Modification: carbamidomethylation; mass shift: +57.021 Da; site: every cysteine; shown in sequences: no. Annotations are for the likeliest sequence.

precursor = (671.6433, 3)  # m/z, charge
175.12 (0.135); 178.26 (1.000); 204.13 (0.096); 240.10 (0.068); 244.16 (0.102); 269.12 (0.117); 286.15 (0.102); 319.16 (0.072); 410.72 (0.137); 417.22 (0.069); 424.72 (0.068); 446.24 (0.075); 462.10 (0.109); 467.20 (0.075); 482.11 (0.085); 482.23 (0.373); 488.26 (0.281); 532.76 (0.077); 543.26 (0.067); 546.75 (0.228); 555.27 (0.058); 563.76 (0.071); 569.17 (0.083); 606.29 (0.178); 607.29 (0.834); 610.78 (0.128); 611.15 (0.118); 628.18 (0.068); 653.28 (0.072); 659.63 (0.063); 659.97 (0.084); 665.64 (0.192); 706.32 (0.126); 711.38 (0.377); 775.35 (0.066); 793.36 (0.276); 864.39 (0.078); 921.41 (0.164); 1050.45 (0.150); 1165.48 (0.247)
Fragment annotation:
175.12  y1 +R
417.22  y3 +QN
488.26  y4 +A
706.32  y5 +W(+31.99)
793.36  y6 +S
921.41  y7 +Q
1050.45  y8 +E
1165.48  y9 +D
864.39  y15++
286.15  b2 +ER
711.38  b7
424.72  b8++ +H
482.23  b9++ +D
546.75  b10++ +E
610.78  b11++ +Q
775.35  y6-H2O
269.12  b2-NH3
665.64  p-H2O+++
Match: ERPVATGHDEQSW(+31.99)AQNR (0.90)
Mods: dioxidation on W13 | Calculated mass: 2011.9096 Da | Error: -0.8 ppm | Cleavages seen: 10 of 16 | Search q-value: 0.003

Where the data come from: Digestion enzyme: trypsin. Data were collected with HCD fragmentation on Orbitrap Fusion Lumos.